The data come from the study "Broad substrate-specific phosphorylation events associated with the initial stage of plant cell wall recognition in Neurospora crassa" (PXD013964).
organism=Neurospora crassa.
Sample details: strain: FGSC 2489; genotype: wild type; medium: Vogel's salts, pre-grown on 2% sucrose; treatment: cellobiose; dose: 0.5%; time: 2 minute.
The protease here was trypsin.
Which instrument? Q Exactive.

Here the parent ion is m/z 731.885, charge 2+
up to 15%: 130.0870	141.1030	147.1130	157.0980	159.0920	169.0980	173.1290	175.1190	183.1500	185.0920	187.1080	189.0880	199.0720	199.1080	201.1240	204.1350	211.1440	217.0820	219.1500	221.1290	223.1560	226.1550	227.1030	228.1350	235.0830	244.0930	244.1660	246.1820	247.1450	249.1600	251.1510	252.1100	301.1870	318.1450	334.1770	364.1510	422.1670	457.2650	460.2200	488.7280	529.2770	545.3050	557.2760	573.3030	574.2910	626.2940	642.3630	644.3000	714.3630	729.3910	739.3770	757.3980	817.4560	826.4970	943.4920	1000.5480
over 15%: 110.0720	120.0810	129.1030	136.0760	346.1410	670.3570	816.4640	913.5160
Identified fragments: 120.08 immonium F, 129.10 y1-H2O, 130.09 y1-NH3, 147.11 y1, 157.10 internal-SP-CO, 169.10 internal-VS-H2O, 183.15 internal-LP-CO, 185.09 internal-SP, 187.11 internal-VS, 189.09 a2, 199.07 b2-H2O, 211.14 internal-LP, 217.08 b2, 219.15 internal-FV-CO, 226.16 y2-H2O, 244.17 y2, 247.15 internal-FV, 334.18 internal-FVS, 346.14 b3-H2O, 364.15 b3, 457.27 y9 2+, 460.22 internal-PGTGF, 557.28 internal-PPGTGF, 573.30 internal-PGTGFL, 816.46 y8, 913.52 y9, 1000.55 y10
First choice: DTFVSPPGTGFLPK - high
PTMs: none; Chemical formula: C69H103N15O20; Explained intensity: 57%; Bond coverage: 7 of 13; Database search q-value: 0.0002; From protein: tRNA N6-adenosine threonylcarbamoyltransferase (gpe-1, Q7S745); Residues: 42-55; Species: Neurospora crassa